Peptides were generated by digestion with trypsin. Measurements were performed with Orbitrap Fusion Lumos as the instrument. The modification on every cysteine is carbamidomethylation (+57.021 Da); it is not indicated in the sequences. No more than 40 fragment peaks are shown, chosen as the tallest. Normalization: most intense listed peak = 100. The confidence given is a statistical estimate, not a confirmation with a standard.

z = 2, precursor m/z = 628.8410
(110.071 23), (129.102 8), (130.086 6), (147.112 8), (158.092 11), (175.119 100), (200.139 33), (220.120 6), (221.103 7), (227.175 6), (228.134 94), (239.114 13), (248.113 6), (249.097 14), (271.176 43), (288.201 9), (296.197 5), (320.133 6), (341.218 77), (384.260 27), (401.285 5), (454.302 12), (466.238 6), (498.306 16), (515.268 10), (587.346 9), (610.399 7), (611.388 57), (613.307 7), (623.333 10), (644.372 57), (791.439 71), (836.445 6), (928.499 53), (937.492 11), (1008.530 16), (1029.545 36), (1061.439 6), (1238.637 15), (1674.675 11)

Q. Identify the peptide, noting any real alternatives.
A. NITHFGPTTLR
P(correct): 0.99

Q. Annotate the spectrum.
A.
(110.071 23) [imm(H)], (129.102 8) [?], (130.086 6) [?], (147.112 8) [?], (158.092 11) [y1-17], (175.119 100) [y1], (200.139 33) [a2], (220.120 6) [?], (221.103 7) [int(TH-18)], (227.175 6) [?], (228.134 94) [b2], (239.114 13) [int(TH)], (248.113 6) [?], (249.097 14) [?], (271.176 43) [y2-17], (288.201 9) [y2], (296.197 5) [?], (320.133 6) [?], (341.218 77) [?], (384.260 27) [?], (401.285 5) [?], (454.302 12) [?], (466.238 6) [b4], (498.306 16) [?], (515.268 10) [?], (587.346 9) [y5], (610.399 7) [?], (611.388 57) [?], (613.307 7) [b5], (623.333 10) [?], (644.372 57) [y6], (791.439 71) [y7], (836.445 6) [?], (928.499 53) [y8], (937.492 11) [?], (1008.530 16) [?], (1029.545 36) [y9], (1061.439 6) [?], (1238.637 15) [?], (1674.675 11) [?]

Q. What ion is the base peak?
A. At m/z 175.119: y1, corresponding to the last residue (R), charge 1+.

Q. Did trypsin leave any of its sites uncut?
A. No site was missed.